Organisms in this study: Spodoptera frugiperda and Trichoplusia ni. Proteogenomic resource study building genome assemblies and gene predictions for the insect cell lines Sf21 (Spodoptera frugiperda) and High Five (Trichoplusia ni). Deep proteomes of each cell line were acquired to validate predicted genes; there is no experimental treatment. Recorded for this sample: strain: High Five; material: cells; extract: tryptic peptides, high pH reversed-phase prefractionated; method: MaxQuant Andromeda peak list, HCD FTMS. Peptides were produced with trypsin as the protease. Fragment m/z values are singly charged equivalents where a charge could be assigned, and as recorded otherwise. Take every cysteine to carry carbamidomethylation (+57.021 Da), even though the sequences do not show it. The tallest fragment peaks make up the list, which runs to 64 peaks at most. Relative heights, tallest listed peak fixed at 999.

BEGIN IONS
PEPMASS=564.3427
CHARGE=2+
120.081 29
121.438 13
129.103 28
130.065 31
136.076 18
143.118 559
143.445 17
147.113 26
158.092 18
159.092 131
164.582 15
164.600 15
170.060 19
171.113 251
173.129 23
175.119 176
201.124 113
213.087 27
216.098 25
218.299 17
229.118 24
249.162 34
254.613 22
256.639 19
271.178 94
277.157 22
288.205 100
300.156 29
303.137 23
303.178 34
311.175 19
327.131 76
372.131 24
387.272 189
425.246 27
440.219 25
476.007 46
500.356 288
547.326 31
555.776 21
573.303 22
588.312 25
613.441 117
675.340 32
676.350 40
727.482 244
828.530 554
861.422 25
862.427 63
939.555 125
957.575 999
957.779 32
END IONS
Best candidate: AVETNLLVLR 0.99
Modified residues: none | Chemical formula: C50H90N14O15 | Calculated monoisotopic mass: 1126.6710 Da | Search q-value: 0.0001 | Neutral mass: 1126.671 Da
Assignments:
m/z 143.12: a2
m/z 158.09: y1-NH3
m/z 171.11: b2
m/z 175.12: y1
m/z 201.12: int. VE-CO
m/z 216.10: int. TN
m/z 229.12: int. VE
m/z 271.18: y2-NH3
m/z 288.21: y2
m/z 300.16: b3
m/z 387.27: y3
m/z 500.36: y4
m/z 613.44: y5
m/z 727.48: y6
m/z 828.53: y7
m/z 939.56: y8-H2O
m/z 957.58: y8